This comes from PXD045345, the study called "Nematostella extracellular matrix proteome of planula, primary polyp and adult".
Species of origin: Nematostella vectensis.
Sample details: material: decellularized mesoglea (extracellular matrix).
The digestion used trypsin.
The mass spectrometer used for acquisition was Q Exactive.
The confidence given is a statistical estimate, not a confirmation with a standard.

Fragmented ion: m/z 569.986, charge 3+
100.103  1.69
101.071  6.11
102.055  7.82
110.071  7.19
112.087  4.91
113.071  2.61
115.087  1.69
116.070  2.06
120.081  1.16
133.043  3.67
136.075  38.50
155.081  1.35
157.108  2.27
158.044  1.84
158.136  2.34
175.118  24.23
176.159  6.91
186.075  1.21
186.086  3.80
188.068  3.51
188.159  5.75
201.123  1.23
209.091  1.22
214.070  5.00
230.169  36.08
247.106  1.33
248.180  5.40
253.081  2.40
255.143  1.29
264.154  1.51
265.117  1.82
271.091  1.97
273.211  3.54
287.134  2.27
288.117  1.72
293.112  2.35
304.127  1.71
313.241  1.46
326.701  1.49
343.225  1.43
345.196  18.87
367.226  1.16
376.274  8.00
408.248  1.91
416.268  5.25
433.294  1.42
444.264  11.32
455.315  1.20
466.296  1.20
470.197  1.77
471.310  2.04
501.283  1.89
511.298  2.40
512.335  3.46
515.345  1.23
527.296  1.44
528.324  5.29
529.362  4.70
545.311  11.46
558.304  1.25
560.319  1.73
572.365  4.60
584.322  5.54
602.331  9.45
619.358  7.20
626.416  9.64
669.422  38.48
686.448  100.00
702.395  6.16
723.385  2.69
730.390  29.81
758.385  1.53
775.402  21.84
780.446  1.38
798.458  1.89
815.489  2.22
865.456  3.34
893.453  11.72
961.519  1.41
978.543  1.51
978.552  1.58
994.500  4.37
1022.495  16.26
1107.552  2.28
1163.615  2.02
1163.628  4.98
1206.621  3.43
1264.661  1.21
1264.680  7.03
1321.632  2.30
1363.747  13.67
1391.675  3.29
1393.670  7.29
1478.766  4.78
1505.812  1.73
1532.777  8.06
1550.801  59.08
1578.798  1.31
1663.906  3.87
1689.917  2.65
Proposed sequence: (+229.16)-DVTGQYEPGK(+229.16)R
Confidence in the match: high, 99%
Molecular formula: C69[13C]8H124N18[15N]2O23; From protein: DNA ligase (NEMVEDRAFT_v1g230001, A7SE93); Protein positions: 611-621; Taxon: Nematostella vectensis; Measured neutral mass: 1706.936 Da; Stretches of unproven order: P8-K10
Fragment assignments: {"y4": 686.448, "immonium Y": 136.075, "y4-NH3": 669.422, "tag ion": 230.169, "b5": 730.390, "y1": 175.118, "b1": 345.196, "b7": 1022.495, "y10": 1363.747, "b6": 893.453, "b3": 545.311, "b2": 444.264, "b4": 602.331, "immonium E": 102.055, "y9": 1264.680, "a5": 702.395, "immonium Q": 101.071, "b4-H2O": 584.322, "a2": 416.268, "y8": 1163.628, "immonium R-NH3": 112.087, "y3-NH3": 572.365, "a7": 994.500, "GQ internal": 186.086, "PGK(+229.16) internal": 512.335, "a6": 865.456, "YE internal": 293.112, "TGQ internal": 287.134, "y1-H2O": 157.108, "y5": 815.489, "y5²⁺": 408.248, "y5-NH3": 798.458, "YE-CO internal": 265.117, "y6": 978.552, "b3-H2O": 527.296, "y6-NH3": 961.519, "PG internal": 155.081, "y2-NH3": 515.345, "VT internal": 201.123}